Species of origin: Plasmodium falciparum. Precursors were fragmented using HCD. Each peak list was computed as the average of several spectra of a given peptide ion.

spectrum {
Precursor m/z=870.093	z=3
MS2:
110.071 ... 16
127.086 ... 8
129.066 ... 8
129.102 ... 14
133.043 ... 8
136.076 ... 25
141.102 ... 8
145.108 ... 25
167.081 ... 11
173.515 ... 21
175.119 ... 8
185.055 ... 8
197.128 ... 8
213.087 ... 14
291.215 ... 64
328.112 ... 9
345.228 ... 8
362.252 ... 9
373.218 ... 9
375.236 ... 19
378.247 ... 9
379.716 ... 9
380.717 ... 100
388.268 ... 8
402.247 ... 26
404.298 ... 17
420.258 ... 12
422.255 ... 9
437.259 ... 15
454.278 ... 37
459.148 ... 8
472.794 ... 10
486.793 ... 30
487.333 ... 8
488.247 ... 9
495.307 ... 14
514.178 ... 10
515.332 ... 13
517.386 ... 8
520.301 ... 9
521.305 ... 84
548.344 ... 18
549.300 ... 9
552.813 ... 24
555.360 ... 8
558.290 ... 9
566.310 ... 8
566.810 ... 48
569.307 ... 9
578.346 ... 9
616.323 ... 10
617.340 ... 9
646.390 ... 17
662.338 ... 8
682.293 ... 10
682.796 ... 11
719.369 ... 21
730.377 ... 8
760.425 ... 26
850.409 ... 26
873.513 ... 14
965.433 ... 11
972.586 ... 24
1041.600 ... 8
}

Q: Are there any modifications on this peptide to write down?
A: Yes, the peptide is modified: an iTRAQ 4-plex tag on the N-terminus, an iTRAQ 4-plex tag on K2 and carbamidomethylation on C7.

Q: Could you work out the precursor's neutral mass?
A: Multiplying (m/z − 1.00728) by 3 gives a neutral mass of 2607.257 Da.

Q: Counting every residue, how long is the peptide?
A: Residues: 21.

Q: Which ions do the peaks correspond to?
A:
- y1 +R, 175.12
- y3 +SL, 375.24
- y7, 719.37
- y8 +M, 850.41
- y9 +D, 965.43
- y13++, 682.29
- b2 +[iTRAQ4plex]-MK[iTRAQ4plex], 548.34
- b4 +PD, 760.43
- b4++, 380.72
- b5 +I, 873.51
- b5++, 437.26
- b6 +V, 972.59
- b6++, 486.79
- b7++ +C[Carbamidomethyl], 566.81
- b7-NH3++, 558.29
- internal PDD, 328.11
- internal PDDAD, 514.18
- imm(C(cam)), 133.04
- cleaved tag, 145.11
- y13++ 13C, 682.80

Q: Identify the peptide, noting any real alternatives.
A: [iTRAQ4plex]-MK[iTRAQ4plex]PDIVC[Carbamidomethyl]IPDDADMGTADSLR
ID confidence: 99%
Also possible: nothing close

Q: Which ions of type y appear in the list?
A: y1, y3, y7, y8, y9 and y13.